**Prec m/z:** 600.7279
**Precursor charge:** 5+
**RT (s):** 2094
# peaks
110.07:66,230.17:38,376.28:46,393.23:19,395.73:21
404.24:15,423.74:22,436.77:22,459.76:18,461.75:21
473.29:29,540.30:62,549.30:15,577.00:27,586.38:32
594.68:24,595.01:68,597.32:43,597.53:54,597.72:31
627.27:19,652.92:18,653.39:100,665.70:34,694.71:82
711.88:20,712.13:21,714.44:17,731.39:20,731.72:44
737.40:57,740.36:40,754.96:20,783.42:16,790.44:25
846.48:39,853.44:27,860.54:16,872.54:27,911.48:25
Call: [+229.1629]-YFLHQSHEEREHAEK[+229.1629]LMK[+229.1629], probability 90%
Modified residues: a TMT 6/10/11-plex tag on the N-terminus, a TMT 6/10/11-plex tag on K15 and a TMT 6/10/11-plex tag on K18; Precursor error: -0.8 ppm; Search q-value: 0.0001; Observed mass: 2998.603 Da
Matched peaks: 376.28 y1 +K[+229.1629]; 577.00 y10^3+; 665.70 y12^3+ +HE; 694.71 y13^3+ +S; 737.40 y14^3+ +Q; 393.23 b1 +[+229.1629]-Y; 540.30 b2 +F; 653.39 b3 +L; 790.44 b4 +H; 395.73 b4^2+; 459.76 b5^2+ +Q; 597.32 prec-NH3^5+; 110.07 immonium H; 230.17 intact tag; 597.53 prec-NH3^5+ 13C; 597.72 prec-NH3^5+ 13C2

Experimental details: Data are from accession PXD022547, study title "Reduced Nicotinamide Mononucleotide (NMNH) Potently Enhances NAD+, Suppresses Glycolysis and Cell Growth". The sample analysed here came from Homo sapiens. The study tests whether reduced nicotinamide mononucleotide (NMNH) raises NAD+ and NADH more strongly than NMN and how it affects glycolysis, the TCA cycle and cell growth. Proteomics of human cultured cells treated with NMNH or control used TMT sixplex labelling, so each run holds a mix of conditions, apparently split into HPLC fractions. Recorded for this sample: material: cultured cells. The proteins had been digested by trypsin. Acquisition: HCD on Orbitrap Fusion Lumos.